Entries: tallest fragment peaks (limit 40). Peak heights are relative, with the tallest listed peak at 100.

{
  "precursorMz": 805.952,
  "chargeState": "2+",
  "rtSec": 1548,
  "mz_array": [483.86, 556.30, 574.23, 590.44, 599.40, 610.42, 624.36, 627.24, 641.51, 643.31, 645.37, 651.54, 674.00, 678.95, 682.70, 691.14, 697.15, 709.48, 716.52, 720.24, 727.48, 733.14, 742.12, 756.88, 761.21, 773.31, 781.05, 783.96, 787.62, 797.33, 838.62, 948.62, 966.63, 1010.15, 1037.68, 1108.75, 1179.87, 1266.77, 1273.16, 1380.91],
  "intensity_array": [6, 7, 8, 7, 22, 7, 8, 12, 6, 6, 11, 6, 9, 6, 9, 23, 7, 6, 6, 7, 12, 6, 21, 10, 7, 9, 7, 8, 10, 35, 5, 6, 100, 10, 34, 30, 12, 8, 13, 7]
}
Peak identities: 599.40 is y5, 727.48 is y6 +K, 966.63 is y9 +PAA, 483.86 is y9^2, 1037.68 is y10 +A, 1108.75 is y11 +A, 1179.87 is y12 +A, 590.44 is y12^2, 1266.77 is y13 +S, 1380.91 is y14 +N, 691.14 is y14^2, 574.23 is b6, 645.37 is b7 +A, 709.48 is y6-H2O, 948.62 is y9-H2O, 556.30 is b6-H2O, 627.24 is b7-H2O, 797.33 is prec-H2O^2
Best hit: TENSAAAPAAKPKRAK [confident]
Monoisotopic mass: 1609.8900 Da
Share of listed intensity explained: 65%
Bonds covered: 8 of 15
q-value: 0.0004
Observed mass: 1609.889 Da
Residues whose order the peaks leave open: T1-E2, P8-A10, P12-K16

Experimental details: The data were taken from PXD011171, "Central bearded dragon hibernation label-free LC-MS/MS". This one is from Pogona vitticeps. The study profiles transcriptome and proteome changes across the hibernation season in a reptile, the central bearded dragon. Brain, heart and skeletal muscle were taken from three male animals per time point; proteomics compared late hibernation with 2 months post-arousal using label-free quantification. Digested with trypsin. Spectra were acquired on Orbitrap Fusion Lumos. The fragment scans are low resolution (about ±0.5 m/z).